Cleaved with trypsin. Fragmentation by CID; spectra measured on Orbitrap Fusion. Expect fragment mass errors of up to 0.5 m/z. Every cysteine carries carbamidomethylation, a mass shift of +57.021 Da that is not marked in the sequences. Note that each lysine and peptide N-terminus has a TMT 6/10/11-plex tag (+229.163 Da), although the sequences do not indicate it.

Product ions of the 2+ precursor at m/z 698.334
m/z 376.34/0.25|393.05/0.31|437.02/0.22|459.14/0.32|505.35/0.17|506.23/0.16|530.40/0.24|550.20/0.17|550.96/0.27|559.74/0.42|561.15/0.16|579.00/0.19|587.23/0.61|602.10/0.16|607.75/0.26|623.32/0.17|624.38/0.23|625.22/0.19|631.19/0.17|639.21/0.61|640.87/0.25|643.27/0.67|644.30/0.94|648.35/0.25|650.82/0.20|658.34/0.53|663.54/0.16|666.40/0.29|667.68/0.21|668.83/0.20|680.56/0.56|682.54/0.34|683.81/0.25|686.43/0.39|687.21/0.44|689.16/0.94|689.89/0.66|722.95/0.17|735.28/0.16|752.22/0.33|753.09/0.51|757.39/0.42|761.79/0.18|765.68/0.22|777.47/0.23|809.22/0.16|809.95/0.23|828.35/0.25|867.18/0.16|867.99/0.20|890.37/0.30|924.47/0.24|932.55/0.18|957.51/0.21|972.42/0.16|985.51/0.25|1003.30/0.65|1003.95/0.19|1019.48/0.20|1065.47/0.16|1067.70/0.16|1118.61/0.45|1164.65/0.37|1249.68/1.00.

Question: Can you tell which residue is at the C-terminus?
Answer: Q, that is, glutamine.

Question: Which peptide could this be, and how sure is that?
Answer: {"NWLSCIDMQ": 0.99}

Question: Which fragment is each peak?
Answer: 393.05 [y_3], 530.40 [b_2], 643.27 [b_3], 666.40 [y_5], 689.16 [precursor-H2O++], 735.28 [y_6-H2O], 753.09 [y_6], 890.37 [b_5], 985.51 [b_6-H2O], 1003.30 [b_6], 1118.61 [b_7], 1249.68 [b_8]

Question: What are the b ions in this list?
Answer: b2, b3, b5, b6, b7 and b8.